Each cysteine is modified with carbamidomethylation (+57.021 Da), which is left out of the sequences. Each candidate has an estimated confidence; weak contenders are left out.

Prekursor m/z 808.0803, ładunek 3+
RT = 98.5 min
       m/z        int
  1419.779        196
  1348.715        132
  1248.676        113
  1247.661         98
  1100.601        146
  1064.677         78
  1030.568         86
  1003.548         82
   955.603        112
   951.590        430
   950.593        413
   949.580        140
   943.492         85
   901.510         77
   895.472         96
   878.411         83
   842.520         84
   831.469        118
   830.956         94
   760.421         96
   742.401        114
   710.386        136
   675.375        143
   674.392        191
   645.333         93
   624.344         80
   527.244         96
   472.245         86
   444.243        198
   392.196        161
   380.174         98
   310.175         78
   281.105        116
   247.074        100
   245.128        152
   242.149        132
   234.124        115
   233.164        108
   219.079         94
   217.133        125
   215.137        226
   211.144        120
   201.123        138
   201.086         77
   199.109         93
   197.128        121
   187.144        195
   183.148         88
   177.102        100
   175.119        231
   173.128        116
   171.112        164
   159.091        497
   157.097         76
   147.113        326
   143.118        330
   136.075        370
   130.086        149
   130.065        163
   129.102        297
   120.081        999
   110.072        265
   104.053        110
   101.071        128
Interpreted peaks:
147.11 → y1
310.18 → y2
674.39 → y6
901.51 → y8
1100.60 → y10
1247.66 → y11
624.34 → y11^2
1348.72 → y12
1419.78 → y13
710.39 → y13^2
830.96 → y16^2
895.47 → y17^2
247.07 → b2
129.10 → y1-H2O
130.09 → y1-NH3
943.49 → y18-NH3^2
219.08 → a2
242.15 → int(AAV)
101.07 → Q immonium
104.05 → M immonium
120.08 → F immonium
136.08 → Y immonium
159.09 → W immonium
Candidate peptides:
1) MDWSIEAAVATFAQARPPGIYK (confidence 0.99)
Modified residues: none; Formula: C111H168N28O31S; Bond coverage: 11 of 21; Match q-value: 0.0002; Source protein: mRNA-capping enzyme (RNGTT, O60942); Protein's organism: Homo sapiens; Measured neutral mass: 2421.219 Da; Order not fixed by the main ion series: M1-D2, W3-I5, A7-V9, A13-Q14, A15-R16, P17-I20

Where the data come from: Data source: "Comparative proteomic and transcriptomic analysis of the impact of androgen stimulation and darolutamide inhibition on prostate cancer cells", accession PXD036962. Sample organism: Homo sapiens. Conditions of this sample: strain: VCaP; material: prostate cancer cell line. Proteolytic enzyme: trypsin. Which instrument and fragmentation? Q Exactive Plus and HCD.